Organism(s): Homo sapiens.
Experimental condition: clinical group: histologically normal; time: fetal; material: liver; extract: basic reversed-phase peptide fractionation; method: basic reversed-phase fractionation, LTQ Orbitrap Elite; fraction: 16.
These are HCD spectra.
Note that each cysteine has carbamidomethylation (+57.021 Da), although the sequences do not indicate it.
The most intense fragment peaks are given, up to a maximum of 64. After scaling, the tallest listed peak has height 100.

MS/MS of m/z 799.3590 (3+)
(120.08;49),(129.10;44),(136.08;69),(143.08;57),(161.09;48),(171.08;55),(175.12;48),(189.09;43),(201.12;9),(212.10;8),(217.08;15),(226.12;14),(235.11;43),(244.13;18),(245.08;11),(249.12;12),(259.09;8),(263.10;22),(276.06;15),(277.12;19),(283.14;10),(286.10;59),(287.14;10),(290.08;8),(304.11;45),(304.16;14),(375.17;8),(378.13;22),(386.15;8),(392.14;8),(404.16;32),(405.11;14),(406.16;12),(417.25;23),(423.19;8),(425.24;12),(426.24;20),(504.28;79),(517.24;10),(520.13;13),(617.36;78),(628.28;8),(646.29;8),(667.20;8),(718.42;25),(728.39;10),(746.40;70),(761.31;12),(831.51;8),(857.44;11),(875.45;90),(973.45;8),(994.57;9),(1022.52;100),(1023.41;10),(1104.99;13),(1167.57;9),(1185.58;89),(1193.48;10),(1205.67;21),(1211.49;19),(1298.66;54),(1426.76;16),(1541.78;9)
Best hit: STDFDECDKLYFEELSLER 0.99
Modified residues: only the fixed ones | Elemental formula: C104H154N24O39S | Calculated mass: 2395.0526 Da | Explained intensity: 83% | Organism: Homo sapiens | Neutral mass: 2395.055 Da | Order not fixed by the main ion series: S1-T2, D5-C7
Assigned peaks:
y(1) 175.12
y(2) 304.16
y(3) 417.25
y(4) 504.28
y(5) 617.36
y(6) 746.40
y(7) 875.45
y(8) 1022.52
y(9) 1185.58
y(10) 1298.66
y(11) 1426.76
y(12) 1541.78
y(15)^2+ 973.45
b(2) 189.09
b(3) 304.11
b(10) 1211.49
b(12)^2+ 761.31
y(2)-17 287.14
y(4)-17^2+ 244.13
y(6)-18 728.39
y(7)-18 857.44
y(9)-18 1167.57
b(2)-18 171.08
b(3)-18 286.10
b(10)-18 1193.48
a(2) 161.09
internal LS 201.12
internal TD 217.08
internal DF-28 235.11
internal DE 245.08
internal FE-28 249.12
internal EE 259.09
internal DF 263.10
internal CD 276.06
internal FE 277.12
internal EC 290.08
internal DFD 378.13
internal FDE 392.14
internal CDK 404.16
internal DEC 405.11
internal FEE 406.16
internal CDKL 517.24
internal DECD 520.13
immonium F 120.08
immonium Y 136.08